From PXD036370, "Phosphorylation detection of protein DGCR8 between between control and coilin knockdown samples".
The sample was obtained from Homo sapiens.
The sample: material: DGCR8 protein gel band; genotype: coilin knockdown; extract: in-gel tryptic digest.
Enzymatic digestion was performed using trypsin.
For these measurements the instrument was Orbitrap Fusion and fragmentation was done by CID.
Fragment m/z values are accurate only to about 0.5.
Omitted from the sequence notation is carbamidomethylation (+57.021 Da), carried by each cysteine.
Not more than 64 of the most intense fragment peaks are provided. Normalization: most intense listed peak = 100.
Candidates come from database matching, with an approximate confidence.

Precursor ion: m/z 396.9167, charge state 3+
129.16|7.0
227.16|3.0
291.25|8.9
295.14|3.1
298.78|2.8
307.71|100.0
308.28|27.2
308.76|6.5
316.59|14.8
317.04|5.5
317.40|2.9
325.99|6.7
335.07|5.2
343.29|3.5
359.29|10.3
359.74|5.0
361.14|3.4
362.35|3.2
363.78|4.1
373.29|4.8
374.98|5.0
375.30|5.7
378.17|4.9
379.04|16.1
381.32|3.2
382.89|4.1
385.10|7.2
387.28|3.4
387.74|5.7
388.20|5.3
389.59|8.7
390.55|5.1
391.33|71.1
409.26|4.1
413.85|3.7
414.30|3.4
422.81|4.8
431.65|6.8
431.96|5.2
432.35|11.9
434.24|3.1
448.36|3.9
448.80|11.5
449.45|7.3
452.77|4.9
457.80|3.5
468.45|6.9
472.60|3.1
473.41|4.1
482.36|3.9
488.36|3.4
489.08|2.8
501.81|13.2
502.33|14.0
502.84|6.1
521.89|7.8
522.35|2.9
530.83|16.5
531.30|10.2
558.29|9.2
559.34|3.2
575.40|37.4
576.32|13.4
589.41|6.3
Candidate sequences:
#1 KFSPDLKLLK (high)
Elemental formula: C57H97N13O14
Cleavages seen: 3 of 9
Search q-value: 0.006
Protein match: Microprocessor complex subunit DGCR8 (DGCR8, Q8WYQ5)
Location: 107-116
Neutral mass: 1187.728 Da
Residues the ladder does not order: F2-D5, L6-K7, L8-K10
Identified fragments:
307.71,y5++
391.33,precursor-H2O+++
575.40,b5
530.83,y9++
576.32,b5 13C
432.35,a4
373.29,y3